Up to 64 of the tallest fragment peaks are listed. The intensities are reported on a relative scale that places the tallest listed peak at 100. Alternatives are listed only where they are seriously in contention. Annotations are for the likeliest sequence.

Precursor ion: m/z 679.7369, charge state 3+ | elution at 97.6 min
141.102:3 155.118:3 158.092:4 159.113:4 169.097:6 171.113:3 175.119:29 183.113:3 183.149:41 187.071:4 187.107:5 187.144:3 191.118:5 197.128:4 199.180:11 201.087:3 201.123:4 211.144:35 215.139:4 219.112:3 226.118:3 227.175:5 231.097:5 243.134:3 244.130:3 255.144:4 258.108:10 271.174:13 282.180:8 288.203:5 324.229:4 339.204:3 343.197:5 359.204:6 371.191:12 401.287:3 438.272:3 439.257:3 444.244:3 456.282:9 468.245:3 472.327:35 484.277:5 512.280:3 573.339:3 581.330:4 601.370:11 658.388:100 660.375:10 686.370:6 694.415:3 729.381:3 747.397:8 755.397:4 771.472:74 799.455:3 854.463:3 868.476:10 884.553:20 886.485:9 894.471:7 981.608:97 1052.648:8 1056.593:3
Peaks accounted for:
658.39: y6
981.61: y9
771.47: y7
183.15: internal PL-CO
211.14: internal PL
472.33: y4
175.12: y1
884.55: y8
271.17: y2-NH3
371.19: internal IGEA
601.37: y5
199.18: internal LI-CO
258.11: internal GEA
868.48: b8-H2O
456.28: b4
886.49: b8
1052.65: y10
282.18: internal APL
169.10: internal AP
686.37: b6
288.20: y2
187.11: internal SV
484.28: b9-H2O²⁺
227.18: internal LI
231.10: internal TE
343.20: internal DKV
159.11: internal SV-CO
581.33: internal PLIGEA
215.14: internal EL-CO
158.09: y1-NH3
324.23: internal PLI
187.07: internal GE
201.12: a2
339.20: b3-H2O
201.09: internal EA
444.24: internal DKVT
171.11: internal VA
244.13: internal DK
438.27: b4-H2O
401.29: y3
1056.59: b10
141.10: internal AP-CO
799.46: b7
243.13: internal EL
439.26: b4-NH3
Candidate: IDKVTELSVAPLIGEAIIR
Confidence: 0.99
PTMs: none; Elemental formula: C92H161N23O28; Monoisotopic mass: 2036.1881 Da; Explained intensity: 89%; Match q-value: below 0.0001; Protein match: Ribose-phosphate pyrophosphokinase (prs, A0A0B6AMN9); Position in protein: 287-305; Taxon: Priestia megaterium

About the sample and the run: Source organism: Priestia megaterium NBRC 15308 = ATCC 14581. Proteins were proteolysed with trypsin. The peptides were measured on Q Exactive.